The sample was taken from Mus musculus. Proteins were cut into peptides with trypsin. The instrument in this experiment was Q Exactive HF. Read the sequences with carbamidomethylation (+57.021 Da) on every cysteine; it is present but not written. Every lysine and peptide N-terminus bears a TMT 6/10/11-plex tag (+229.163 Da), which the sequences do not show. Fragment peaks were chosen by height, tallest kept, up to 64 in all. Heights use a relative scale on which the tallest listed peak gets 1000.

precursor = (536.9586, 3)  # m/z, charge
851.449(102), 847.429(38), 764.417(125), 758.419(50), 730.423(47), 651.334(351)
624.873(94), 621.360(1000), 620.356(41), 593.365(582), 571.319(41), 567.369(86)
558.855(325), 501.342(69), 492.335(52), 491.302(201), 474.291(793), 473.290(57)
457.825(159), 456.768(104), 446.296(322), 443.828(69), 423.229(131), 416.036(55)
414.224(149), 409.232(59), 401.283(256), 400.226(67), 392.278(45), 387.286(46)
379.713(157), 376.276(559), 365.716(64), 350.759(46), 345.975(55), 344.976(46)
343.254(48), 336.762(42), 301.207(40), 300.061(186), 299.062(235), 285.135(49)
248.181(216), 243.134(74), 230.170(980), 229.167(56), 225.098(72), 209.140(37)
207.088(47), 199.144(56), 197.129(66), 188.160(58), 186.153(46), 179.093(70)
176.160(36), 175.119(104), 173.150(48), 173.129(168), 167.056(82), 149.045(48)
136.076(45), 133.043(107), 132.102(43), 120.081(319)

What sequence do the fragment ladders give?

For precursor m/z 536.9586 and charge 3+: neutral mass 1607.854 Da.

Reading the y ions from the C-terminus, with water plus a proton (19.018) as the start:
y1 376.276: +357.258 = K(+229.16)
y2 491.302: +115.026 = D
y3 651.334: +160.032 = C(+57.02)
y4 764.417: +113.083 = L/I
y5 851.449: +87.032 = S
Intact peptide (MH+) less the final y ion: 757.41 = a gap that this step does not resolve

b ladder, starting at 1.007 for a proton, read from the N-terminus:
b2 474.291: +473.284 = a gap that may be F + P, or L/I + M, after taking off the terminal +229.16 (this step gives no order)
b3 621.360: +147.069 = F
b4 758.419: +137.059 = H

Result: [473.284]FHSLCDK, incomplete where a mass is shown. Mass does not tell L from I, so L stands for either.

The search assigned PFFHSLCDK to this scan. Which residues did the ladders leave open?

473.284 = (+229.16)-PF (calculated 473.284)
Calculated mass 1607.854 Da; observed 1607.854 Da.

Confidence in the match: 99%
Fragment matches: {"120.081": "Imm-F", "133.043": "Imm-C(cam)", "207.088": "internal HS-H2O", "225.098": "internal HS", "230.170": "cleaved tag", "285.135": "internal FH", "376.276": "y1+", "379.713": "b4++", "414.224": "b5-H2O++", "423.229": "b5++", "446.296": "a2+", "473.290": "y2-H2O+", "474.291": "b2+", "491.302": "y2+", "593.365": "a3+", "621.360": "b3+", "651.334": "y3+", "730.423": "a4+", "758.419": "b4+", "764.417": "y4+", "851.449": "y5+"}